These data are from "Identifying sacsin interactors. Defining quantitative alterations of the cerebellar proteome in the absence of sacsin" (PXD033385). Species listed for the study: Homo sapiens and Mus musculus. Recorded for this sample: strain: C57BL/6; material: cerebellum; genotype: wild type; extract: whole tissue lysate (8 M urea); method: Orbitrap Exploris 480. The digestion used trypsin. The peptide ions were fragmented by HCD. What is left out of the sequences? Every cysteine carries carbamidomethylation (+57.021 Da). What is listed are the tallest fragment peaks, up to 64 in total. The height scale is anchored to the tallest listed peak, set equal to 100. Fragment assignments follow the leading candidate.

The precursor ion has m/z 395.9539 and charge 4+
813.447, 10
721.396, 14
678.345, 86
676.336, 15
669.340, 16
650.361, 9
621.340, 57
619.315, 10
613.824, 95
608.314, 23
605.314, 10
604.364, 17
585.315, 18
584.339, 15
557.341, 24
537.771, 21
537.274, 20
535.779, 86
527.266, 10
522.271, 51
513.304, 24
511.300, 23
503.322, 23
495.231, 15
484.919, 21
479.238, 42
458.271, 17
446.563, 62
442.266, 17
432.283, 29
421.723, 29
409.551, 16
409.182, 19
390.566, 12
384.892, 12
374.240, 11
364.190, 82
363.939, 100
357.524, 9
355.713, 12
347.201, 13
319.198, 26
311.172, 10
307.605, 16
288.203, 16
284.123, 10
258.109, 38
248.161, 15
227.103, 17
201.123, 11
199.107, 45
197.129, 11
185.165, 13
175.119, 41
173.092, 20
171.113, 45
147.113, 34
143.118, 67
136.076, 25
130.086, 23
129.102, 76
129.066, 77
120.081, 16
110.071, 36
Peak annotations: Imm-H at 110.071, b2+ at 129.066, y1+ at 175.119, internal-PEG at 284.123, y2+ at 288.203, y8+++ at 357.524, y12++++ at 363.939, y12++++ isotope at 364.190, y10+++ at 409.551, y6++ at 421.723, y7++ at 479.238, y12+++ at 484.919, y8-NH3++ at 527.266, y8++ at 535.779, y9++ at 585.315, y10-NH3++ at 605.314, y10++ at 613.824, y11-H2O++ at 669.340, y11++ at 678.345
Possible peptides: {"GAPEGVIDRCTHIR": 0.99}
Modified residues: only the fixed ones; Chemical formula: C65H109N23O21S; Monoisotopic mass: 1579.7889 Da; Precursor error: -1.5 ppm; Bond coverage: 9 of 13; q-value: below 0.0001
Probable co-eluting peptide: KLEAAATALATK (3+, m/z 396.57): y1+ at 147.113, y2+ at 248.161, y3+ at 319.198, y4+ at 432.283, b4+ at 442.266, y5+ at 503.322, b5+ at 513.304, b6+ at 584.339, y6+ at 604.364